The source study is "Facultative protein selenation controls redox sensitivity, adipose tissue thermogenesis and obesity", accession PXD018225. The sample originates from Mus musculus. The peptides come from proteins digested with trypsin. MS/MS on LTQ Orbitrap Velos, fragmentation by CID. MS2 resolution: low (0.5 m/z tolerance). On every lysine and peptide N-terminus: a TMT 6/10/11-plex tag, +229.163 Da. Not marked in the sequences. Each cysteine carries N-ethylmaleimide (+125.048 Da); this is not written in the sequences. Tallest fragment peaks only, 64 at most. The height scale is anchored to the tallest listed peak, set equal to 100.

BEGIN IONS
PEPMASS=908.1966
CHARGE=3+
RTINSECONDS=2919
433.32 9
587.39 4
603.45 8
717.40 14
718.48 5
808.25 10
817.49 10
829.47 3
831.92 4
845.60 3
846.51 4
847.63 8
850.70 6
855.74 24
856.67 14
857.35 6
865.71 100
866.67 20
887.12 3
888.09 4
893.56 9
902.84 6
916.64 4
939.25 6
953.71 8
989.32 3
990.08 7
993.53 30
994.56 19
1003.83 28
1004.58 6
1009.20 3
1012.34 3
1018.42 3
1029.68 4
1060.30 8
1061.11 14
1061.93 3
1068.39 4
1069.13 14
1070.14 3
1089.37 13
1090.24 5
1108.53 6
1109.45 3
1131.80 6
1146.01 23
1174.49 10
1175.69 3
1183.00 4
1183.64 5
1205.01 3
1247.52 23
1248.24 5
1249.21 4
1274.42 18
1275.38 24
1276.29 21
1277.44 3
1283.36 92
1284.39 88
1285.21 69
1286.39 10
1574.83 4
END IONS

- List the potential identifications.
  KTEVLCKDFENGIGK (99%)

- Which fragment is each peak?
  865.71 = b8(2+); 993.53 = y7; 1003.83 = b10(2+); 1146.01 = b13(2+); 994.56 = y7 M+1; 717.40 = y5; 1089.37 = b12(2+); 1174.49 = b14(2+); 817.49 = b3; 808.25 = b7(2+); 433.32 = y2; 953.71 = y12(2+); 847.63 = y10(2+); 603.45 = y4; 939.25 = b9(2+); 1108.53 = y8; 718.48 = y5 M+1; 1029.68 = b5; 846.51 = y6; 916.64 = b4; 587.39 = b1; 1109.45 = y8 M+1; 829.47 = y6-NH3

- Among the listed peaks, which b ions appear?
  b1, b3, b4, b5, b7, b8, b9, b10, b12, b13 and b14.